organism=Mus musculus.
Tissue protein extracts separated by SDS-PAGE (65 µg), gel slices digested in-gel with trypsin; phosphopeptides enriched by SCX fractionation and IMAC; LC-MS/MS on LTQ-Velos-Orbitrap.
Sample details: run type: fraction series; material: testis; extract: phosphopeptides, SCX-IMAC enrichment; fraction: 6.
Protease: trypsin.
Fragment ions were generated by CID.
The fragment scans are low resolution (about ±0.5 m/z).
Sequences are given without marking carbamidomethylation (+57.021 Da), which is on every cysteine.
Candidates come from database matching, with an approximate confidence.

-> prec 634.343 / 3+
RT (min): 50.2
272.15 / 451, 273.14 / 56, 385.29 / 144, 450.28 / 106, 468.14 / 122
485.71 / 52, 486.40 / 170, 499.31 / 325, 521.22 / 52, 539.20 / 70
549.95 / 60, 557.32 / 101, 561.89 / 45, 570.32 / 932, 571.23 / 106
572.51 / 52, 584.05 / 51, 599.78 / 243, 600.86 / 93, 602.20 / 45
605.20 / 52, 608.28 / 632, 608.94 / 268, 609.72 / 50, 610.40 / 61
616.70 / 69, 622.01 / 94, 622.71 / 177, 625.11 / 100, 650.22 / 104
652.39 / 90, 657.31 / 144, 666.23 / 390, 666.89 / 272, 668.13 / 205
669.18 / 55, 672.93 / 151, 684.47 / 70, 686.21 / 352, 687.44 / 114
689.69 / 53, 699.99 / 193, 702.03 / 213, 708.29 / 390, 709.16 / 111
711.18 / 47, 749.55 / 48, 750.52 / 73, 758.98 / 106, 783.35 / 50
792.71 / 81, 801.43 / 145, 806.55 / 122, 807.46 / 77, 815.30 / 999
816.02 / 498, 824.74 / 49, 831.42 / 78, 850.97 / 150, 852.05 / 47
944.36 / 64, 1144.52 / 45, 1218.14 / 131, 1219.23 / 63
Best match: VTVSVAEPFSSNIANIPR, probability 0.99
Modified residues: none; Formula: C84H137N23O27; Theoretical neutral mass: 1900.0054 Da; Bond coverage: 10 of 17; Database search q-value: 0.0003; Protein match: Testicular spindle-associated protein SHCBP1L (Shcbp1l, Q3TTP0); Observed mass: 1900.007 Da
Labelled peaks:
272.15 / 451 "y2", 273.14 / 56 "?", 385.29 / 144 "y3", 450.28 / 106 "?", 468.14 / 122 "?"
485.71 / 52 "?", 486.40 / 170 "y9²⁺ or b5", 499.31 / 325 "y4", 521.22 / 52 "?", 539.20 / 70 "?"
549.95 / 60 "?", 557.32 / 101 "b6", 561.89 / 45 "?", 570.32 / 932 "y5", 571.23 / 106 "y5 13C"
572.51 / 52 "?", 584.05 / 51 "?", 599.78 / 243 "y11-NH3²⁺ or y11-H2O²⁺", 600.86 / 93 "?", 602.20 / 45 "?"
605.20 / 52 "?", 608.28 / 632 "y11²⁺", 608.94 / 268 "?", 609.72 / 50 "?", 610.40 / 61 "?"
616.70 / 69 "?", 622.01 / 94 "?", 622.71 / 177 "?", 625.11 / 100 "?", 650.22 / 104 "?"
652.39 / 90 "?", 657.31 / 144 "b13-H2O²⁺", 666.23 / 390 "b13²⁺", 666.89 / 272 "?", 668.13 / 205 "?"
669.18 / 55 "?", 672.93 / 151 "y12²⁺", 684.47 / 70 "?", 686.21 / 352 "?", 687.44 / 114 "?"
689.69 / 53 "?", 699.99 / 193 "?", 702.03 / 213 "b14²⁺", 708.29 / 390 "y13²⁺", 709.16 / 111 "?"
711.18 / 47 "?", 749.55 / 48 "?", 750.52 / 73 "?", 758.98 / 106 "b15²⁺", 783.35 / 50 "b8"
792.71 / 81 "?", 801.43 / 145 "y15²⁺", 806.55 / 122 "b16-H2O²⁺", 807.46 / 77 "?", 815.30 / 999 "b16²⁺"
816.02 / 498 "?", 824.74 / 49 "?", 831.42 / 78 "?", 850.97 / 150 "y16²⁺", 852.05 / 47 "?"
944.36 / 64 "?", 1144.52 / 45 "?", 1218.14 / 131 "?", 1219.23 / 63 "?"